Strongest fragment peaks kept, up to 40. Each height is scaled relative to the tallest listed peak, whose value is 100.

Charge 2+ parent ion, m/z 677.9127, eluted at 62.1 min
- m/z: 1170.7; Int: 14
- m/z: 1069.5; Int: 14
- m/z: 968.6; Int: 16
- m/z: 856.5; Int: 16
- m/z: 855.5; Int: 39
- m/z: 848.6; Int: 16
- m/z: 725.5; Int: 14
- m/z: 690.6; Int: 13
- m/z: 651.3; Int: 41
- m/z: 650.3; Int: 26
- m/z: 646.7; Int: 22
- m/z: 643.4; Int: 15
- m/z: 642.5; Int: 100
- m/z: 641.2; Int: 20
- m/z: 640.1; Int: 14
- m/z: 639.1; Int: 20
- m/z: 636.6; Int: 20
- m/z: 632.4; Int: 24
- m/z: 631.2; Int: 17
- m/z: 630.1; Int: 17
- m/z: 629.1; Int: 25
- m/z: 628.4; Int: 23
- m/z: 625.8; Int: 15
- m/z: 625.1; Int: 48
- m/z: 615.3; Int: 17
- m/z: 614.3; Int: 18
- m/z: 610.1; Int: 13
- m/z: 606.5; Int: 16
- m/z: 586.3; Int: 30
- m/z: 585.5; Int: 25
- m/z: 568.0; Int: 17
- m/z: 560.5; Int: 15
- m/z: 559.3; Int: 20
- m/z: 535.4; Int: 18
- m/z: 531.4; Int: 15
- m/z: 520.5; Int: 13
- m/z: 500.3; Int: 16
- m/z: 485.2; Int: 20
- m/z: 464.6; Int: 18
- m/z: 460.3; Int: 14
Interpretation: LATTILQHWK(+8.01)K(+8.01) (prob. 0.99)
Modified residues: a heavy SILAC label on K10 and a heavy SILAC label on K11
Chemical formula: C51[13C]12H103N13[15N]4O15
Error: +0.4 ppm
Share of listed intensity explained: 20%
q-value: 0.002
Species: Homo sapiens
Ion assignments: y3-NH3 at 460.3; b5 at 500.3; y8^2+ at 535.4; y4 at 614.3; y5-NH3 at 725.5; y6 at 855.5; y6 M+1 at 856.5; y7 at 968.6; y8 at 1069.5; y9 at 1170.7

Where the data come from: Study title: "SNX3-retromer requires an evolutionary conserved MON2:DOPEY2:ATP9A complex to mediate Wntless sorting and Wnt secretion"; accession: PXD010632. The analysed material came from Homo sapiens. Sample conditions: strain: RPE-1; material: cell lysate; extract: GFP nanotrap immunoprecipitation; silac channels: GFP (light), GFP-SNX3 (medium), GFP-SNX12 (heavy). Protein digestion was performed with trypsin. Measured on LTQ Orbitrap Velos (CID). Fragment tolerance: 0.5 m/z.